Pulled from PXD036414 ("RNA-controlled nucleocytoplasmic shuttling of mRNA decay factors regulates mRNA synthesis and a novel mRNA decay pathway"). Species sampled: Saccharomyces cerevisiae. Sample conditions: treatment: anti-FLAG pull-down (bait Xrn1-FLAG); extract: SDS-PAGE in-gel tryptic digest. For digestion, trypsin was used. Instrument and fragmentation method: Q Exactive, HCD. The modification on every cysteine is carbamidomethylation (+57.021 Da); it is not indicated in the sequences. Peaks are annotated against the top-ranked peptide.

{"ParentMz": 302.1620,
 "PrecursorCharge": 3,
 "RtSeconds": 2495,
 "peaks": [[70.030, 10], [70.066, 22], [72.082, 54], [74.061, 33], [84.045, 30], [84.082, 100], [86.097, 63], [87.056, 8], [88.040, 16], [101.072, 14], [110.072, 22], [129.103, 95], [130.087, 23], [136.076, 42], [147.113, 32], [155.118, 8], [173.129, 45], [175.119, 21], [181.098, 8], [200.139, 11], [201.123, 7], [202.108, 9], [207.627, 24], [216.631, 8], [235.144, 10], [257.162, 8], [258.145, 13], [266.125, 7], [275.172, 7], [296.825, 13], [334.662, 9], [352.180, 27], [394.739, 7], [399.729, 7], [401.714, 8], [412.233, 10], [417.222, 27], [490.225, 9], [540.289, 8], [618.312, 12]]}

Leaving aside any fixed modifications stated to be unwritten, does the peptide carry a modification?
No reportable modification.

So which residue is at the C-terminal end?
Lysine (K)

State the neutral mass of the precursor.
The neutral mass is 903.464 Da, from (m/z − 1.00728) × 3.

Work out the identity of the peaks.
72.082 imm. V, 74.061 y1++, 84.045 imm. E-H2O, 84.082 imm. K-NH3, 88.040 imm. D, 101.072 imm. Q, 129.103 y1-H2O, 130.087 y1-NH3, 147.113 y1, 257.162 y2-H2O, 258.145 y2-NH3, 266.125 b5++, 275.172 y2, 417.222 y7++, 618.312 y5

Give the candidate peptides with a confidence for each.
1. ASKEDVQK, good, 95%

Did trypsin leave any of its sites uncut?
1 skipped, after K3.

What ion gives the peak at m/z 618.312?
It is y5 at m/z 618.312: the last 5 residues (EDVQK), charge 1+.

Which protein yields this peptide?
Phosphoglycerate kinase (PGK1, P00560), residues 140 to 147.